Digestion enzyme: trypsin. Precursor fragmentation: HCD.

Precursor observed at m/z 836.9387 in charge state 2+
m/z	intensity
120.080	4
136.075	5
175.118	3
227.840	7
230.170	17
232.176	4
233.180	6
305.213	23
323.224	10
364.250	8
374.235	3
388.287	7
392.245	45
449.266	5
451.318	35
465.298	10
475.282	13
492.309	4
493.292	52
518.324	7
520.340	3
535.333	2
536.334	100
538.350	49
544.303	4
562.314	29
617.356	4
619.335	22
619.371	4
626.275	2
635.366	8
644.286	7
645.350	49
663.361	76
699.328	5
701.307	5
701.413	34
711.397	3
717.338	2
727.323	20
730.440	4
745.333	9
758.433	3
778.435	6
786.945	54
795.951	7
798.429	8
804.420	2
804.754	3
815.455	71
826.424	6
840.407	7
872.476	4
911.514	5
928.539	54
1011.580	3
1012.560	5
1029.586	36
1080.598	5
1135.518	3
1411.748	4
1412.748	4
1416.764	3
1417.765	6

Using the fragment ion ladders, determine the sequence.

Since the precursor at m/z 836.9387 has charge 2+, its neutral mass is 1671.863 Da.

y ions read from the C-terminal end; the starting point is water plus a proton (19.018):
y1 451.318: +432.300 = K(+304.21)
y2 538.350: +87.032 = S
y3 701.413: +163.063 = Y
y4 815.455: +114.042 = N
y5 928.539: +113.084 = L/I
y6 1029.586: +101.047 = T
How far from the last y ion to MH+? 643.28 = an unassigned stretch

With a proton (1.007) as the starting point, the b ladder from the N-terminus reads:
b1 392.245: +391.238 = S with the terminal +304.21
b2 493.292: +101.047 = T
b3 644.286: +150.994 = C(+47.98)
b4 745.333: +101.047 = T
b? 1135.518: +390.185 = an unassigned stretch
Step from the final b ion to the whole peptide (MH+ - H2O): 519.34 = maybe K(+304.21) + S; order not shown

The match is the peptide [TMTpro]-STC[Trioxidation]TINYSK[TMTpro]. Its calculated mass is 1671.863 Da. The ladders do not distinguish L from I.

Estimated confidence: good
Ions assigned: 451.318 -> y1, 538.350 -> y2, 701.413 -> y3, 815.455 -> y4, 928.539 -> y5, 1029.586 -> y6, 392.245 -> b1, 493.292 -> b2, 644.286 -> b3, 745.333 -> b4, 1135.518 -> b7, 520.340 -> y2-H2O, 798.429 -> y4-NH3, 911.514 -> y5-NH3, 1011.580 -> y6-H2O, 1012.560 -> y6-NH3, 475.282 -> b2-H2O, 626.275 -> b3-H2O, 727.323 -> b4-H2O, 840.407 -> b5-H2O, 364.250 -> a1, 465.298 -> a2, 717.338 -> a4, 136.075 -> immonium Y, 305.213 -> intact tag